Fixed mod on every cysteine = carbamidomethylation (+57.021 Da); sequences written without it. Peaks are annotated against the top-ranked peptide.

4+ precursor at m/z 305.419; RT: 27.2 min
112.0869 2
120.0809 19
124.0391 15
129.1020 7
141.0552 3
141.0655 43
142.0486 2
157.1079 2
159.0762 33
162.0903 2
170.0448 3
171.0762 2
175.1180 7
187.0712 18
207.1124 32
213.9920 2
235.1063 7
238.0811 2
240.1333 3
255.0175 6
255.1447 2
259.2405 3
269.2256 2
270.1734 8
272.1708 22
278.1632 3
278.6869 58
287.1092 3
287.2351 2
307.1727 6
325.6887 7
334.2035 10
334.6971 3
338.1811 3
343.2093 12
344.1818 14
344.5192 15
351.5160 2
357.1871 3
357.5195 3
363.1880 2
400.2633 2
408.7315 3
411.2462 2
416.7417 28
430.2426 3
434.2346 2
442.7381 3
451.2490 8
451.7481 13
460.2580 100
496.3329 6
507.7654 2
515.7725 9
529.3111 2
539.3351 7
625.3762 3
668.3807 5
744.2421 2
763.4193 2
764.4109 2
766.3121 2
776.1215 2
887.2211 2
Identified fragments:
- 175.1180: y1
- 272.1708: y2
- 278.6869: y4^2
- 343.2093: y5^2
- 416.7417: y6^2
- 278.1632: y6^3
- 460.2580: y7^2
- 307.1727: y7^3
- 157.1079: y1-18
- 255.1447: y2-17
- 411.2462: y3-17
- 539.3351: y4-17
- 270.1734: y4-17^2
- 668.3807: y5-17
- 334.2035: y5-18^2
- 334.6971: y5-17^2
- 451.2490: y7-18^2
- 451.7481: y7-17^2
- 515.7725: y8-18^2
- 159.0762: internal GE-28
- 187.0712: internal GE
- 207.1124: internal SF-28
- 235.1063: internal SF
- 112.0869: immonium R-17
- 120.0809: immonium F
Candidate: LGESFEKRPR (0.99)
Modifications: none | Chemical formula: C53H87N17O16 | Matched intensity: 70% | Backbone bonds with an ion: 6 of 9 | Observed mass: 1217.647 Da | Stretches of unproven order: L1-E3, K7-R8

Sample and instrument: This one is from Homo sapiens. Peptides were generated by digestion with trypsin. Spectra were acquired by HCD fragmentation.